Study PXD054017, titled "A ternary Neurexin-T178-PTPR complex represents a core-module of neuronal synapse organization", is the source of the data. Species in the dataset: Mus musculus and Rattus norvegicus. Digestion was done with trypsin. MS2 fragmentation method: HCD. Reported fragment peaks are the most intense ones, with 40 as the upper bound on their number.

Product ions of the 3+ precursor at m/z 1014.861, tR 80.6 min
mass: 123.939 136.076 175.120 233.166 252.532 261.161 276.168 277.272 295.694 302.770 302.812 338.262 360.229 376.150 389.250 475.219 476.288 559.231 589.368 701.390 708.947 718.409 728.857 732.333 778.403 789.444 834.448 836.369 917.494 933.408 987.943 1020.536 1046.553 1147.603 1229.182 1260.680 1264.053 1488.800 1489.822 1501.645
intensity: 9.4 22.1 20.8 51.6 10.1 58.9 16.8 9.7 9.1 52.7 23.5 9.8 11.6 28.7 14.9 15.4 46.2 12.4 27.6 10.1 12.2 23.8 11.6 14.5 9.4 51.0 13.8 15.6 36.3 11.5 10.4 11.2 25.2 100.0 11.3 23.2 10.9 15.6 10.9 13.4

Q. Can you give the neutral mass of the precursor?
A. Neutral mass = 3 × (m/z − 1.00728) = 3041.561 Da.

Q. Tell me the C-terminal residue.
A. Arginine, written R.

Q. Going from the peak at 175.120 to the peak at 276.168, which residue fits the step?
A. The match is threonine (T): gap 101.048, residue mass 101.048.

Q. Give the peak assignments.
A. y1 +R (175.120); y2 +T (276.168); y3 +L (389.250); y4 +S (476.288); y5 +I (589.368); y6 +E (718.409); y7 +A (789.444); y8 +Q (917.494); y9 +E (1046.553); y10 +T (1147.603); y11 +I (1260.680); y13 +DL (1488.800); b2 +FI (261.161); b3 +V (360.229); b7 (834.448); b8 +W (1020.536); y6-NH3 (701.390); a2 (233.166); int(PYD) (376.150); int(VPYD) (475.219); int(PYDVWA) (732.333); imm Y (136.076)

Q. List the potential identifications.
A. FIVPYDVWASNYVDLITEQAEISLTR (prob. 99%)

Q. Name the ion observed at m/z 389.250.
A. The ion y3 accounts for m/z 389.250: the last 3 residues (LTR), charge 1+.

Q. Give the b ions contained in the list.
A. b2, b3, b7 and b8.

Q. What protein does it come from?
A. Lysosome-associated membrane glycoprotein 5 (Lamp5, Q9D387, Mus musculus), residues 66 to 91 (not unique: other genes encoding it, 1).

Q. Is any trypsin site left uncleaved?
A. No missed sites.